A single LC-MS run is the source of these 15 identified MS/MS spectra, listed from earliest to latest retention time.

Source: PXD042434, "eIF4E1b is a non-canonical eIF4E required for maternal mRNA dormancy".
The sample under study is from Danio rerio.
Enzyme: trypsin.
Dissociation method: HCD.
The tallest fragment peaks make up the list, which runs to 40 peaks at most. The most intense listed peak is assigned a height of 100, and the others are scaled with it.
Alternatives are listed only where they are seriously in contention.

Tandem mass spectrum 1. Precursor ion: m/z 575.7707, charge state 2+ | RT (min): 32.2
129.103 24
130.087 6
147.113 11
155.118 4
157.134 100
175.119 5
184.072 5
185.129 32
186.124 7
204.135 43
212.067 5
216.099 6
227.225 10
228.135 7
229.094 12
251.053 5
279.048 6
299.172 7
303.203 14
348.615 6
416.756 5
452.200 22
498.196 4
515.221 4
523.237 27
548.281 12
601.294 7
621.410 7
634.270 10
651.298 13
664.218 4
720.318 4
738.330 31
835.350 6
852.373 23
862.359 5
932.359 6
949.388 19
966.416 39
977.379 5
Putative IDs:
1. ALNNSQAC[+45.9877]VGK - 0.90
Assignments: 147.11 (y1), 204.14 (y2), 303.20 (y3), 452.20 (y4), 523.24 (y5), 651.30 (y6), 738.33 (y7), 852.37 (y8), 966.42 (y9), 185.13 (b2), 299.17 (b3), 129.10 (y1-H2O), 130.09 (y1-NH3), 186.12 (y2-H2O), 634.27 (y6-NH3), 720.32 (y7-H2O), 835.35 (y8-NH3), 949.39 (y9-NH3), 157.13 (a2), 216.10 (int. SQ), 228.14 (int. LN), 229.09 (int. NN)

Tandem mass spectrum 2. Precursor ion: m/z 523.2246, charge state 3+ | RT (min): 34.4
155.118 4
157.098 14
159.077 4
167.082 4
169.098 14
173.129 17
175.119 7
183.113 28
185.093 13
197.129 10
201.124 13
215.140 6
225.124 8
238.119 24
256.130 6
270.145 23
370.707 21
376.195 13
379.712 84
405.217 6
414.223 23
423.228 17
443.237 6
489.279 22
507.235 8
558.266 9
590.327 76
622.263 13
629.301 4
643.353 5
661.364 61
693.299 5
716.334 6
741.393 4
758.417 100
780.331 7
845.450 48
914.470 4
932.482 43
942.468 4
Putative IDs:
1. ELEDATESADAM[+15.9949]NR - 0.90
Precursor error: +3.3 ppm | Intensity explained: 10%
Assignments: 175.12 (y1), 507.24 (y4), 622.26 (y5), 693.30 (y6), 780.33 (y7), 443.24 (y4-CH4SO), 558.27 (y5-CH4SO), 629.30 (y6-CH4SO), 716.33 (y7-CH4SO), 225.12 (b2-H2O), 215.14 (a2)
Likely interfering peptide: LSSPATLNSR (2+), giving 201.12 (b2), 376.20 (y3), 489.28 (y4), 590.33 (y5), 661.36 (y6), 758.42 (y7), 845.45 (y8), 932.48 (y9)

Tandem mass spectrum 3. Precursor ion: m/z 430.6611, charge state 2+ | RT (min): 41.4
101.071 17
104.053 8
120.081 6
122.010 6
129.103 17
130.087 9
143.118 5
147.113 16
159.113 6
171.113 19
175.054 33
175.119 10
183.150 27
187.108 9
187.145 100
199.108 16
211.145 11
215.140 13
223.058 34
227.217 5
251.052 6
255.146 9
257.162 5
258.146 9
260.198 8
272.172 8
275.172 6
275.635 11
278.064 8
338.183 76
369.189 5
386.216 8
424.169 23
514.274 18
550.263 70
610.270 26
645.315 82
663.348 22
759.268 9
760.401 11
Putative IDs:
1. TC[+45.9877]SVC[+45.9877]QK - 0.90
Assignments: 147.11 (y1), 275.17 (y2), 424.17 (y3), 610.27 (y5), 759.27 (y6), 251.05 (b2), 129.10 (y1-H2O), 130.09 (y1-NH3), 257.16 (y2-H2O), 258.15 (y2-NH3), 223.06 (a2), 101.07 (imm. Q)

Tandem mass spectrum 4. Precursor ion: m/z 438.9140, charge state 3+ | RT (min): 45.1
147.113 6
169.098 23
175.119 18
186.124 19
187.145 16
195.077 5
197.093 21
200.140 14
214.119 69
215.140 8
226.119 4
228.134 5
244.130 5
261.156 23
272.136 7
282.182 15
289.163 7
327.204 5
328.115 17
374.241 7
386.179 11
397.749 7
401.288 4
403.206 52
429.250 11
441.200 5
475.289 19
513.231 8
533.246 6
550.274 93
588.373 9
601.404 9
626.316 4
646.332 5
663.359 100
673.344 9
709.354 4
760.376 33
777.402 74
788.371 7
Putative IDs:
1. GKPDDLTITINK - 0.99
Precursor error: +0.8 ppm | Intensity explained: 17%
Assignments: 147.11 (y1), 261.16 (y2), 374.24 (y3), 475.29 (y4), 588.37 (y5), 186.12 (b2), 513.23 (b5), 626.32 (b6), 244.13 (y2-NH3), 169.10 (b2-NH3), 709.35 (b7-H2O)

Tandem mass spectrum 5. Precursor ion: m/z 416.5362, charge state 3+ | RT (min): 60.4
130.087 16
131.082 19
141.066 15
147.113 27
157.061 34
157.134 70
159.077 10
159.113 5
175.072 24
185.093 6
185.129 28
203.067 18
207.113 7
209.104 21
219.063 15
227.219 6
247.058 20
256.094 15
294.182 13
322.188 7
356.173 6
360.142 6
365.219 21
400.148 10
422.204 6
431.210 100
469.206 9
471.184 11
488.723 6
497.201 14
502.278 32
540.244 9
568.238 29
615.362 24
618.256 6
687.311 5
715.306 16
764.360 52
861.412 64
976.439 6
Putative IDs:
1. LASDPC[+45.9877]IHAFK - 0.90
Assignments: 147.11 (y1), 294.18 (y2), 365.22 (y3), 502.28 (y4), 615.36 (y5), 764.36 (y6), 861.41 (y7), 431.21 (y7++), 976.44 (y8), 488.72 (y8++), 185.13 (b2), 130.09 (y1-NH3), 157.13 (a2), 131.08 (int. AS-CO), 141.07 (int. AS-H2O), 159.08 (int. AS), 175.07 (int. SD-CO), 203.07 (int. SD), 209.10 (int. HA), 219.06 (int. PC[+45.9877]-CO), 247.06 (int. PC[+45.9877]), 322.19 (int. IHA), 356.17 (int. HAF), 360.14 (int. PC[+45.9877]I), 400.15 (int. C[+45.9877]IH), 471.18 (int. C[+45.9877]IHA), 497.20 (int. PC[+45.9877]IH), 568.24 (int. PC[+45.9877]IHA), 715.31 (int. PC[+45.9877]IHAF)

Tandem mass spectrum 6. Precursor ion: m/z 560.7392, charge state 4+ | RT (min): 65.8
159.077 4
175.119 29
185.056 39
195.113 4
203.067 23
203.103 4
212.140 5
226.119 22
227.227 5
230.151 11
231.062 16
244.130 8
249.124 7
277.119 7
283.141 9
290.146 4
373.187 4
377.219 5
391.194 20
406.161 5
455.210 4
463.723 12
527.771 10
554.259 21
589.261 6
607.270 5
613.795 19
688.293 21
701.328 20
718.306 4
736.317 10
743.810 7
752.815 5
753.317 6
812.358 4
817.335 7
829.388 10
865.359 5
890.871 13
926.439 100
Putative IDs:
1. DDTKFEEC[+45.9877]GDKPQFYTDR - 0.90
Assignments: 175.12 (y1), 290.15 (y2), 391.19 (y3), 554.26 (y4), 701.33 (y5), 829.39 (y6), 926.44 (y7), 463.72 (y7++), 527.77 (y8++), 613.80 (y10++), 688.29 (y11++), 752.82 (y12++), 817.34 (y13++), 890.87 (y14++), 231.06 (b2), 607.27 (b5), 736.32 (b6), 865.36 (b7), 373.19 (y3-H2O), 812.36 (y6-NH3), 455.21 (y7-NH3++), 743.81 (y12-H2O++), 589.26 (b5-H2O), 718.31 (b6-H2O), 203.07 (a2), 212.14 (int. TK-H2O), 226.12 (int. PQ), 230.15 (int. TK), 244.13 (int. DK), 249.12 (int. FE-CO), 277.12 (int. FE), 377.22 (int. TKF), 406.16 (int. FEE), 753.32 (y12++ 13C)

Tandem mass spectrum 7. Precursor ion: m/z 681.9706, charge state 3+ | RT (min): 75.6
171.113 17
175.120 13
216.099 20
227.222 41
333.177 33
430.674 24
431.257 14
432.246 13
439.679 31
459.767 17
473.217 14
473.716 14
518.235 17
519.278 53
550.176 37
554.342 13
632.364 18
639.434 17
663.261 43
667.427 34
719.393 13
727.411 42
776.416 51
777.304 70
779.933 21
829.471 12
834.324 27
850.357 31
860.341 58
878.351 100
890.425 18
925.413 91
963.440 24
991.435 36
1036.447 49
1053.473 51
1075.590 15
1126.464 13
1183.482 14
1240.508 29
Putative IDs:
1. C[+45.9877]REDINTLQC[+45.9877]GSISVGEK - 0.90
Assignments: 333.18 (y3), 432.25 (y4), 519.28 (y5), 632.36 (y6), 719.39 (y7), 776.42 (y8), 925.41 (y9), 1053.47 (y10), 550.18 (b4), 663.26 (b5), 777.30 (b6), 878.35 (b7), 439.68 (b7++), 991.44 (b8), 1036.45 (y10-NH3), 518.24 (y10-H2O++), 860.34 (b7-H2O), 430.67 (b7-H2O++), 850.36 (a7), 963.44 (a8), 216.10 (int. NT)

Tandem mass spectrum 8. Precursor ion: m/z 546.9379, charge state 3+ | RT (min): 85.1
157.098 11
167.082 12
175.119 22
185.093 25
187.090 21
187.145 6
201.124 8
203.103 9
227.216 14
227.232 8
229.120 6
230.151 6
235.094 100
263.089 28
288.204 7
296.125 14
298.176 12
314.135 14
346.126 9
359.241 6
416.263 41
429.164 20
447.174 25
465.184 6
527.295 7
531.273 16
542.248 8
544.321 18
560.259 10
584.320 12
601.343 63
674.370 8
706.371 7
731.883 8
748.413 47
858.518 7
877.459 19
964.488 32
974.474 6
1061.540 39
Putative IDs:
1. C[+45.9877]ITTIPSEFGQGAIR - 0.90
Assignments: 175.12 (y1), 288.20 (y2), 359.24 (y3), 416.26 (y4), 544.32 (y5), 601.34 (y6), 748.41 (y7), 877.46 (y8), 964.49 (y9), 1061.54 (y10), 531.27 (y10++), 263.09 (b2), 465.18 (b4), 527.30 (y5-NH3), 584.32 (y6-NH3), 346.13 (b3-H2O), 447.17 (b4-H2O), 560.26 (b5-H2O), 235.09 (a2), 157.10 (int. PS-CO), 167.08 (int. PS-H2O), 185.09 (int. PS), 203.10 (int. TT), 296.13 (int. PSE-H2O), 298.18 (int. IPS), 314.14 (int. PSE)

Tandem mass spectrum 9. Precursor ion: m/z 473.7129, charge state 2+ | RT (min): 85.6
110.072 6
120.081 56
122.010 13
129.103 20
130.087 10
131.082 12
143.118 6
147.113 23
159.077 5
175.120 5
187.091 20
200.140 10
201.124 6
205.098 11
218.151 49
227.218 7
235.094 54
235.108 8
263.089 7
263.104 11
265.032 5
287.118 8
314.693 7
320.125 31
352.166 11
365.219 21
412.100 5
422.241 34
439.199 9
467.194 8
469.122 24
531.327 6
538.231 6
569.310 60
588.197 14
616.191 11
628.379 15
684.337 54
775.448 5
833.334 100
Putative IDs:
1. IC[+45.9877]DFGFAK - 0.90
Assignments: 147.11 (y1), 218.15 (y2), 365.22 (y3), 422.24 (y4), 569.31 (y5), 684.34 (y6), 833.33 (y7), 263.09 (b2), 129.10 (y1-H2O), 130.09 (y1-NH3), 200.14 (y2-H2O), 201.12 (y2-NH3), 235.09 (a2), 205.10 (int. FG), 235.11 (int. DF-CO), 263.10 (int. DF), 265.03 (int. C[+45.9877]D), 320.13 (int. DFG), 352.17 (int. FGF), 412.10 (int. C[+45.9877]DF), 467.19 (int. DFGF), 469.12 (int. C[+45.9877]DFG), 120.08 (imm. F)

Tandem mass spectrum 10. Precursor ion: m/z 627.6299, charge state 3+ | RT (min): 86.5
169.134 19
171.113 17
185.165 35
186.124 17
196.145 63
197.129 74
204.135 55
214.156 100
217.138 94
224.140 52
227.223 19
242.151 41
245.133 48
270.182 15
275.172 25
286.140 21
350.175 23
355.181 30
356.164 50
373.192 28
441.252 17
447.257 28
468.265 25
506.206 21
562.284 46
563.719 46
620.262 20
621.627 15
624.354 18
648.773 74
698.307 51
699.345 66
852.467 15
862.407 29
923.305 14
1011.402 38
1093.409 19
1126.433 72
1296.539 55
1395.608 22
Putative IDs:
1. QLMIVGIDC[+45.9877]YHDTAAGK - 0.90
Assignments: 204.14 (y2), 275.17 (y3), 447.26 (y5), 562.28 (y6), 699.35 (y7), 350.18 (y7++), 862.41 (y8), 1011.40 (y9), 506.21 (y9++), 1126.43 (y10), 563.72 (y10++), 620.26 (y11++), 1296.54 (y12), 648.77 (y12++), 1395.61 (y13), 698.31 (y13++), 242.15 (b2), 373.19 (b3), 186.12 (y2-H2O), 224.14 (b2-H2O), 355.18 (b3-H2O), 356.16 (b3-NH3), 468.27 (b4-H2O), 624.35 (b6-H2O), 852.47 (b8-H2O), 214.16 (a2), 621.63 (precursor-H2O+++), 171.11 (int. GI), 217.14 (int. LM-CO), 245.13 (int. LM), 270.18 (int. IVG), 286.14 (int. GID)

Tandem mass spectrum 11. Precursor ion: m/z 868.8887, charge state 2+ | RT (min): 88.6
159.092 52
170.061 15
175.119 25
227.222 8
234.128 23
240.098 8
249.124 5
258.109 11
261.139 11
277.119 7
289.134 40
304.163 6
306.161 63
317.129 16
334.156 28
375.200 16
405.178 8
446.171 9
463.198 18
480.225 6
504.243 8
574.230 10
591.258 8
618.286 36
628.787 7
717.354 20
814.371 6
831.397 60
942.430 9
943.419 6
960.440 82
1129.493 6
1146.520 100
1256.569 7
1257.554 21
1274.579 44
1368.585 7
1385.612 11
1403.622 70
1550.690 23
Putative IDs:
1. WFEQWENVNEAER - 0.99
Precursor error: +2.2 ppm | Intensity explained: 85%
Assignments: 175.12 (y1), 304.16 (y2), 375.20 (y3), 504.24 (y4), 618.29 (y5), 717.35 (y6), 831.40 (y7), 960.44 (y8), 1146.52 (y9), 1274.58 (y10), 1403.62 (y11), 1550.69 (y12), 334.16 (b2), 463.20 (b3), 591.26 (b4), 814.37 (y7-NH3), 942.43 (y8-H2O), 943.42 (y8-NH3), 1129.49 (y9-NH3), 1256.57 (y10-H2O), 1257.55 (y10-NH3), 628.79 (y10-H2O++), 1385.61 (y11-H2O), 574.23 (b4-NH3), 306.16 (a2), 240.10 (int. EQ-H2O), 249.12 (int. FE-CO), 258.11 (int. EQ), 277.12 (int. FE), 405.18 (int. FEQ), 159.09 (imm. W)

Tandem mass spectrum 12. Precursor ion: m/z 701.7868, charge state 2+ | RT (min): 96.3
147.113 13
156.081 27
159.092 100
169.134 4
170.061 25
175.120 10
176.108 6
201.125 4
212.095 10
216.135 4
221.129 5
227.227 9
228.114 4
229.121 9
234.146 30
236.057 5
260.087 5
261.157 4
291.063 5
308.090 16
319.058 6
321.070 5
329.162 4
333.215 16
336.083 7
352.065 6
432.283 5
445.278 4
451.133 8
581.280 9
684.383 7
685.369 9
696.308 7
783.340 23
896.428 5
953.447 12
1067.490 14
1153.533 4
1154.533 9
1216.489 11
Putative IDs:
1. WC[+45.9877]NGLSDC[+45.9877]VVSK - 0.90
Assignments: 147.11 (y1), 234.15 (y2), 333.22 (y3), 432.28 (y4), 581.28 (y5), 696.31 (y6), 783.34 (y7), 896.43 (y8), 953.45 (y9), 1067.49 (y10), 1216.49 (y11), 336.08 (b2), 216.14 (y2-H2O), 308.09 (a2), 201.13 (int. LS), 321.07 (int. C[+45.9877]NG), 352.07 (int. SDC[+45.9877]), 451.13 (int. SDC[+45.9877]V), 159.09 (imm. W)

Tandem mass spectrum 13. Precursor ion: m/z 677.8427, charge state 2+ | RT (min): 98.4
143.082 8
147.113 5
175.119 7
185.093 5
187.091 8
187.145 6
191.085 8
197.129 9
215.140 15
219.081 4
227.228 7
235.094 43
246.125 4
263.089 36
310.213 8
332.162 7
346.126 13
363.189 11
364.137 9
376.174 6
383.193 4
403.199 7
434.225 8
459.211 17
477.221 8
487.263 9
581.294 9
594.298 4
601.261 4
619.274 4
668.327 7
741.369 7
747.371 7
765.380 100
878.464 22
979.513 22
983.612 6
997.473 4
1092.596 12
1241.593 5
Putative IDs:
1. LC[+45.9877]LTLPSFASEK - 0.90
Assignments: 147.11 (y1), 363.19 (y3), 434.23 (y4), 581.29 (y5), 668.33 (y6), 765.38 (y7), 383.19 (y7++), 878.46 (y8), 979.51 (y9), 1092.60 (y10), 1241.59 (y11), 263.09 (b2), 376.17 (b3), 477.22 (b4), 747.37 (y7-H2O), 459.21 (b4-H2O), 235.09 (a2), 185.09 (int. PS), 187.15 (int. LT-CO), 197.13 (int. LT-H2O), 215.14 (int. LT), 332.16 (int. PSF), 346.13 (int. C[+45.9877]LT-H2O), 364.14 (int. C[+45.9877]LT), 403.20 (int. PSFA), 619.27 (int. PSFASE)

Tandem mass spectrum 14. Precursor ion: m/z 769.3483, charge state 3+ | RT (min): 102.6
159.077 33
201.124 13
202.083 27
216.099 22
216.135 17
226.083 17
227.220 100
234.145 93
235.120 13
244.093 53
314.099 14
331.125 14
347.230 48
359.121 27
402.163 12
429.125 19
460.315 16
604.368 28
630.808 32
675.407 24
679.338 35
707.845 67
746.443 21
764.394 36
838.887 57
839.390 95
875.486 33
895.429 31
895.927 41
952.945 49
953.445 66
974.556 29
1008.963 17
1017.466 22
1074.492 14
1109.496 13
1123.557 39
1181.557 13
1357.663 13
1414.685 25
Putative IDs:
1. ASNEDLC[+45.9877]LGPHC[+45.9877]VEAAGSILSK - 0.90
Assignments: 234.15 (y2), 347.23 (y3), 460.32 (y4), 604.37 (y6), 675.41 (y7), 746.44 (y8), 875.49 (y9), 974.56 (y10), 1123.56 (y11), 630.81 (y12++), 1357.66 (y13), 679.34 (y13++), 1414.69 (y14), 707.85 (y14++), 764.39 (y15++), 838.89 (y16++), 895.43 (y17++), 952.95 (y18++), 1017.47 (y19++), 1074.49 (y20++), 159.08 (b2), 402.16 (b4), 216.14 (y2-H2O), 1109.50 (y21-NH3++), 201.12 (int. SI), 202.08 (int. SN), 216.10 (int. AGS), 226.08 (int. NE-H2O), 235.12 (int. PH), 244.09 (int. NE), 331.13 (int. SNE), 359.12 (int. NED), 839.39 (y16++ 13C), 895.93 (y17++ 13C), 953.45 (y18++ 13C)

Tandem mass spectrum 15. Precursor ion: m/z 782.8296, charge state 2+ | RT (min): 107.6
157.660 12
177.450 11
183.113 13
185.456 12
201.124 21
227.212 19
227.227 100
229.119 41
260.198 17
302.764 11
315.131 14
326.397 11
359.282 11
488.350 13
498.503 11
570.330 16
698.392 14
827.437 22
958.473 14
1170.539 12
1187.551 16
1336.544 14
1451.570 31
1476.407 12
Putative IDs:
1. IDC[+45.9877]DNMEQYFIK - 0.90
Assignments: 260.20 (y2), 570.33 (y4), 698.39 (y5), 827.44 (y6), 958.47 (y7), 1187.55 (y9), 1336.54 (y10), 1451.57 (y11), 229.12 (b2), 201.12 (a2)